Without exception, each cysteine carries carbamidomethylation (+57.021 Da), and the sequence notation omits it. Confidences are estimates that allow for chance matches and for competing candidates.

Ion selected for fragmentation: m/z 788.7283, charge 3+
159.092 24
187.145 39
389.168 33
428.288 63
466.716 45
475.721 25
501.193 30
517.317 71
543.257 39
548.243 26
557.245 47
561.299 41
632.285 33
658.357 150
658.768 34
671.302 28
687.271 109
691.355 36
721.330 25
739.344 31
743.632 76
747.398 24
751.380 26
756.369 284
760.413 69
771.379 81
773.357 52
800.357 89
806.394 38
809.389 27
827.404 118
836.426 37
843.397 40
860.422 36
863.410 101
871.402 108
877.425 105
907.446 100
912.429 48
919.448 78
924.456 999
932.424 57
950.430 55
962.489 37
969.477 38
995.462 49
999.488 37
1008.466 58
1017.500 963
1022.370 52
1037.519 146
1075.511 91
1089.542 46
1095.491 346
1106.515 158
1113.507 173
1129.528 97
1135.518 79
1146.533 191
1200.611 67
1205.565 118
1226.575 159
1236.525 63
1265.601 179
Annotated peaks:
  924.456 y8
  756.369 y6
  827.404 y7
  1075.511 y20(2+)
  919.448 y17(2+)
  1200.611 y10
  187.145 a2
  739.344 y6-NH3
  809.389 y7-H2O
Best hit: TLPSQSPSHAASYLPAPSFSYR
Estimated probability: 90%
Modifications: none | Molecular formula: C107H158N28O33 | Monoisotopic mass: 2363.1546 Da | Matched intensity: 26% | Observed mass: 2363.163 Da | Order taken from the database: T1-L2, P3-Q5, S6-S12, Y13-L14, P17-R22

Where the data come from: Species listed for the study: Homo sapiens and Toxoplasma gondii RH. Sample conditions: strain: RH AP2XII-1 mAID / AP2XI-2 mAID; material: infected human foreskin fibroblast cells; genotype: AP2XII-1 and AP2XI-2 conditional double knockdown (auxin-inducible degron); treatment: indole-3-acetic acid (AP2 depletion); time: 48 h; medium: DMEM with 10% fetal bovine serum. The digest was prepared with trypsin. MS/MS acquired on Q Exactive HF.